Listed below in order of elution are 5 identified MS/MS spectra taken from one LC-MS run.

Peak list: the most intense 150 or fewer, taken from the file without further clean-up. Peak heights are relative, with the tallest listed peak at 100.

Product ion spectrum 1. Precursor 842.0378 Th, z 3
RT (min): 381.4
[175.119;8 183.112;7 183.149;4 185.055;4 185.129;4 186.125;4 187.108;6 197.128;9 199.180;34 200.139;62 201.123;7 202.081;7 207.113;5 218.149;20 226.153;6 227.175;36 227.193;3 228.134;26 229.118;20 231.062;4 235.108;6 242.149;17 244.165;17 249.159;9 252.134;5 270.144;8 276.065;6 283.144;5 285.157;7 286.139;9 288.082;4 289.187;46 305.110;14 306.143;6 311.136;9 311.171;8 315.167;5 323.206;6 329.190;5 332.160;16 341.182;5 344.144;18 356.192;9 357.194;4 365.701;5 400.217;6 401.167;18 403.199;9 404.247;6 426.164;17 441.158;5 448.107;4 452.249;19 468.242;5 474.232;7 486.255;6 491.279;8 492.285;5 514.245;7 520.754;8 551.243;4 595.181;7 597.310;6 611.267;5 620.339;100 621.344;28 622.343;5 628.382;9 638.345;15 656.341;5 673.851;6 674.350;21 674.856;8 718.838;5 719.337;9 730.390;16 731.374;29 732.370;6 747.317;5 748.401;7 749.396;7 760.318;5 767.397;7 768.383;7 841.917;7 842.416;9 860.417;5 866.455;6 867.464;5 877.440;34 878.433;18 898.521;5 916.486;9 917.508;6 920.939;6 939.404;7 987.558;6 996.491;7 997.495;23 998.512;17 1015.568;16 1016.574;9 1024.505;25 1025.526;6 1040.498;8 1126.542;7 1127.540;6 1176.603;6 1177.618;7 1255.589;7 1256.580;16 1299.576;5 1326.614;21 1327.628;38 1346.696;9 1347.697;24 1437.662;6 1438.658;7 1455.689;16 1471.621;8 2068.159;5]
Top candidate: GIDDLDFYIGDDC[+57.0215]FEQPAYAAK as its M+1 isotope
ID confidence: 0.99
Interpreted peaks:
y2 +AK	218.149
y3 +A	289.187
y4 +Y	452.249
y6 +PA	620.339
y7 +Q	748.401
y8 +E	877.440
y9 +F	1024.505
y11 +DC[+57.0215]	1299.576
y13 +GD	1471.621
b3 +GID	286.139
b4 +D	401.167
b5 +L	514.245
b8 +DFY	939.404
y2-H2O	200.139
y2-NH3	201.123
y7-NH3	731.374
y8-NH3	860.417
b6-H2O	611.267
a5	486.255
int. GDD	288.082
int. AYA	306.143
int. PAY	332.160
int. IDD	344.144
int. PAYA	403.199
int. DFY	426.164
int. PAYAA	474.232
y6 isotope	621.344
y6 2nd isotope	622.343

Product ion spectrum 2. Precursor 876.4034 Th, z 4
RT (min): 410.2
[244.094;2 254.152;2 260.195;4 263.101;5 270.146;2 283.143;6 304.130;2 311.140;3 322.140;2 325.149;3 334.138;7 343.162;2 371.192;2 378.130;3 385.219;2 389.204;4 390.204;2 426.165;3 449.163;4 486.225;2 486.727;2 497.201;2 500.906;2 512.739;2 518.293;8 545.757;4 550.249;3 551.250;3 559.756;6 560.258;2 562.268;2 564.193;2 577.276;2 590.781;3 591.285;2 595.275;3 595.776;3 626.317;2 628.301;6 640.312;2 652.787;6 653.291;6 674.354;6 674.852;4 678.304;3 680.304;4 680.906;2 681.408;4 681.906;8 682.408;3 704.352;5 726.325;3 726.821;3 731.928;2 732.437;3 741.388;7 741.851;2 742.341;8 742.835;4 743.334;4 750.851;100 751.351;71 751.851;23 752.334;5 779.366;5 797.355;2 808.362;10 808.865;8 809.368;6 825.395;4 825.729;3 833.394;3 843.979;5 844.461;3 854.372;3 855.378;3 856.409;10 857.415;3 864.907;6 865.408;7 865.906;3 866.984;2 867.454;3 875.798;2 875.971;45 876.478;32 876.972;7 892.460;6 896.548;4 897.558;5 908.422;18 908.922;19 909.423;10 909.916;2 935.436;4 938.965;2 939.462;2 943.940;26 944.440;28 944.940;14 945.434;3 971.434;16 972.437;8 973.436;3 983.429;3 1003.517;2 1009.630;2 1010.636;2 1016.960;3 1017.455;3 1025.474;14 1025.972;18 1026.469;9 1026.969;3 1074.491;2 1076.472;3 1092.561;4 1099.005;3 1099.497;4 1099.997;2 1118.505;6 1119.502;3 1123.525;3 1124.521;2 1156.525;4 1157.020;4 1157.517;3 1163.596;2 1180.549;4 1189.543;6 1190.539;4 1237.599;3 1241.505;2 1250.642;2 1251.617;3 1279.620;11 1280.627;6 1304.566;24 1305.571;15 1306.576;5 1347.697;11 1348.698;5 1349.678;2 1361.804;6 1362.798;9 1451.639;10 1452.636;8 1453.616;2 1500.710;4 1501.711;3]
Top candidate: DIRDQLDDFADFYASLDPGNRNEEGESGNLK as its M+2 isotope
ID confidence: 0.99
Interpreted peaks:
y2 +LK	260.195
y5 +SGN	518.293
y7 +GE	704.352
y8 +E	833.394
y10 +NE	1076.472
y14	1500.710
y14^2+	750.851
y14^3+	500.906
y15^2+ +D	808.362
y16^2+ +L	864.907
y17^2+ +S	908.422
y18^2+ +A	943.940
y19^2+ +Y	1025.474
y20^2+ +F	1099.005
y21^2+ +D	1156.525
b3 +DIR	385.219
b5 +DQ	628.301
b6 +L	741.388
b6^2+	371.192
b7 +D	856.409
b8 +D	971.434
b8^2+	486.225
b9 +F	1118.505
b9^2+	559.756
b10 +A	1189.543
b10^2+	595.275
b11 +D	1304.566
b11^2+	652.787
b12 +F	1451.639
b12^2+	726.325
y14-H2O^2+	741.851
y14-NH3^2+	742.341
y18-NH3^2+	935.436
y19-NH3^2+	1016.960
int. DQ	244.094
int. DF	263.101
int. FY-CO	283.143
int. YAS-H2O	304.130
int. FY	311.140
int. YAS	322.140
int. DFA	334.138
int. DDF	378.130
int. DFY	426.165
int. DDFA	449.163
int. ADFY	497.201
b8^2+ isotope	486.727
b9^2+ isotope	560.258
b10^2+ isotope	595.776
b11^2+ isotope	653.291
b12^2+ isotope	726.821
y14-NH3^2+ isotope	742.835
y14-NH3^2+ 2nd isotope	743.334
y14^2+ isotope	751.351
y14^2+ 2nd isotope	751.851
y15^2+ isotope	808.865
y15^2+ 2nd isotope	809.368
b7 isotope	857.415
y16^2+ isotope	865.408
y16^2+ 2nd isotope	865.906
y17^2+ isotope	908.922
y17^2+ 2nd isotope	909.423
y18^2+ isotope	944.440
y18^2+ 2nd isotope	944.940
y18^2+ 3rd isotope	945.434
b8 isotope	972.437
b8 2nd isotope	973.436
y19-NH3^2+ isotope	1017.455
y19^2+ isotope	1025.972
y19^2+ 2nd isotope	1026.469
y19^2+ 3rd isotope	1026.969
y20^2+ isotope	1099.497
y20^2+ 2nd isotope	1099.997
b9 isotope	1119.502
y21^2+ isotope	1157.020
y21^2+ 2nd isotope	1157.517
b10 isotope	1190.539
b11 isotope	1305.571
b11 2nd isotope	1306.576
b12 isotope	1452.636
y14 isotope	1501.711

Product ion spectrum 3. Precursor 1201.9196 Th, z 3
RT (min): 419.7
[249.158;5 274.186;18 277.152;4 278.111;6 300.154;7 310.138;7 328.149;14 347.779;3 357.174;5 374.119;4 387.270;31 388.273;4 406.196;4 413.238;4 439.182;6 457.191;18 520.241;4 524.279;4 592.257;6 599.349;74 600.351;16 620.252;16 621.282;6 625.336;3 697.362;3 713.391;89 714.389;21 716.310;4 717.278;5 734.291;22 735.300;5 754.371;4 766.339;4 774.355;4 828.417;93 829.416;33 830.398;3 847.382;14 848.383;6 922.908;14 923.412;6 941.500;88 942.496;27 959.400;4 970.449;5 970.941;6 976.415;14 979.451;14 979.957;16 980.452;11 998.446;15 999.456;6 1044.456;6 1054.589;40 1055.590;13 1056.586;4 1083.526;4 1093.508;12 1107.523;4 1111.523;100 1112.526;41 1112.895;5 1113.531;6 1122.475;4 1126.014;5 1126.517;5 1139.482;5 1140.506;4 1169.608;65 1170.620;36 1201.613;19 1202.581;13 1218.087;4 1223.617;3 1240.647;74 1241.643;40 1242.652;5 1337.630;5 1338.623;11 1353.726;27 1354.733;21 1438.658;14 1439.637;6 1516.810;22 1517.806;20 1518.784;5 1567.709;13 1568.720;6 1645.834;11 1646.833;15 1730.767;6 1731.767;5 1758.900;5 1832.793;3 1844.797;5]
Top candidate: KFTFTEDELPETEYNIEYLADILDNPDLVR as its M+1 isotope
ID confidence: 0.99
Interpreted peaks:
y2 +VR	274.186
y3 +L	387.270
y5 +PD	599.349
y6 +N	713.391
y7 +D	828.417
y8 +L	941.500
y9 +I	1054.589
y10 +D	1169.608
y11 +A	1240.647
y12 +L	1353.726
y14 +EY	1645.834
y15 +I	1758.900
b4	524.279
b5 +T	625.336
b6 +E	754.371
b8 +DE	998.446
b9 +L	1111.523
b11 +PE	1337.630
b12 +T	1438.658
b13 +E	1567.709
b14 +Y	1730.767
b15 +N	1844.797
b15^2+	922.908
b16^2+ +I	979.451
y7-NH3^2+	406.196
y11-NH3	1223.617
b9-H2O	1093.508
b16-H2O^2+	970.449
a9	1083.526
int. YL-CO	249.158
int. YL	277.152
int. YN	278.111
int. LAD	300.154
int. PET-H2O	310.138
int. PET	328.149
int. NIE	357.174
int. EDE	374.119
int. LADI	413.238
int. PETE	457.191
int. EYNI	520.241
int. PETEY	620.252
int. PETEYN	734.291
y3 isotope	388.273
y5 isotope	600.351
y6 isotope	714.389
int. PETEYN isotope	735.300
y7 isotope	829.416
b15^2+ isotope	923.412
y8 isotope	942.496
b16^2+ isotope	979.957
b16^2+ 2nd isotope	980.452
b8 isotope	999.456
y9 isotope	1055.590
y9 2nd isotope	1056.586
b9 isotope	1112.526
b9 2nd isotope	1113.531
y10 isotope	1170.620
y11 isotope	1241.643
y11 2nd isotope	1242.652
b11 isotope	1338.623
y12 isotope	1354.733
b13 isotope	1568.720
y14 isotope	1646.833
b14 isotope	1731.767

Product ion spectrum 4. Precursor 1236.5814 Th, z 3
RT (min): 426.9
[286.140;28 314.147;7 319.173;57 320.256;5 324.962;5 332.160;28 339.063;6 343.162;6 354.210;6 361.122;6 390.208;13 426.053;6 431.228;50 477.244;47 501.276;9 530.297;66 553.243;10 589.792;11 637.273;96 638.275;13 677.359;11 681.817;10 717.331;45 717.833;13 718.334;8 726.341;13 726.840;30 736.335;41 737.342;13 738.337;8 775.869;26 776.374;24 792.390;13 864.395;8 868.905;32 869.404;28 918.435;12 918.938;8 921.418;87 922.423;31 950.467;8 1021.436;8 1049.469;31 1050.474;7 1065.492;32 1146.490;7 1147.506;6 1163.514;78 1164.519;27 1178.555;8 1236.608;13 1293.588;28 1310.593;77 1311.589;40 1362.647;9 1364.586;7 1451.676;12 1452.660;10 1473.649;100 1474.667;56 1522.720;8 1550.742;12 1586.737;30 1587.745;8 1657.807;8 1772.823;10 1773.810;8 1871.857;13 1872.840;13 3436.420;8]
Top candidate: SPFVVFDSADLDSAVEGVVDAIYFNQGQVC[+57.0215]SAGSR as its M+1 isotope
ID confidence: 0.99
Interpreted peaks:
y3 +GSR	319.173
y4 +A	390.208
y5 +S	477.244
y6 +C[+57.0215]	637.273
y7 +V	736.335
y8 +Q	864.395
y9 +G	921.418
y10 +Q	1049.469
y11 +N	1163.514
y12 +F	1310.593
y13 +Y	1473.649
y14 +I	1586.737
y15 +A	1657.807
y16 +D	1772.823
y17 +V	1871.857
b3 +SPF	332.160
b4 +V	431.228
b5 +V	530.297
b6 +F	677.359
b7 +D	792.390
b9 +SA	950.467
b10 +D	1065.492
b11 +L	1178.555
b12 +D	1293.588
b14 +SA	1451.676
b15 +V	1550.742
y11-NH3	1146.490
b3-H2O	314.147
b13-H2O	1362.647
int. VEG	286.140
int. YFNQ	553.243
y6 isotope	638.275
y7 isotope	737.342
y9 isotope	922.423
y10 isotope	1050.474
y11 isotope	1164.519
y12 isotope	1311.589
y14 isotope	1587.745

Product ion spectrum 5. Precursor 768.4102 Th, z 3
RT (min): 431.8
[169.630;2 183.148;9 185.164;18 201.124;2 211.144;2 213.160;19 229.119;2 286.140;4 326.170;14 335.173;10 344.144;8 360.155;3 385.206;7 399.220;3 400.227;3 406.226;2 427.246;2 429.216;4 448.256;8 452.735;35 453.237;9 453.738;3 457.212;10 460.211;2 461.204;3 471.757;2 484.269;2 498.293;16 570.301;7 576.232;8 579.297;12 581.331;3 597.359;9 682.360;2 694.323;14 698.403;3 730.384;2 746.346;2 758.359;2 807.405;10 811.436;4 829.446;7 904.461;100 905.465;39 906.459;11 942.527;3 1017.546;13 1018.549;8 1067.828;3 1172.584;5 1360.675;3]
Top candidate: IVVDAVTMLDDLLPLDMIGMK as its M+1 isotope
ID confidence: 0.99
Interpreted peaks:
y3 +GMK	335.173
y4 +I	448.256
y5 +M	579.297
y6 +D	694.323
y7 +L	807.405
y8 +P	904.461
y8^2+	452.735
y9 +L	1017.546
y12 +DDL	1360.675
b2 +IV	213.160
b4 +VD	427.246
b5 +A	498.293
b6 +V	597.359
b7 +T	698.403
b8 +M	829.446
b9 +L	942.527
b11 +DD	1172.584
b8-H2O	811.436
a2	185.164
int. LP-CO	183.148
int. VT	201.124
int. LP	211.144
int. LD	229.119
int. VDA	286.140
int. PLD	326.170
int. LDD	344.144
int. MLD	360.155
int. VVDA	385.206
int. PLDM	457.212
int. TMLD	461.204
y8^2+ isotope	453.237
y8^2+ 2nd isotope	453.738
y8 isotope	905.465
y9 isotope	1018.549

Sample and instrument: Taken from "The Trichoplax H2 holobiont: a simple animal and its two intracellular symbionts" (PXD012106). Species of origin: Trichoplax sp. H2. Metaproteomics of whole Trichoplax H2 animals hosting two intracellular bacterial symbionts. Pooled samples of 10 or 30 individuals were analysed to characterise symbiont physiology. No experimental contrast between conditions is designed. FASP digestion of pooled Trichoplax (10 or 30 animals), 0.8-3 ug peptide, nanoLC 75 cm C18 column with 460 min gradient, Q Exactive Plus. Peptides were produced with trypsin as the protease. Fragmentation = HCD.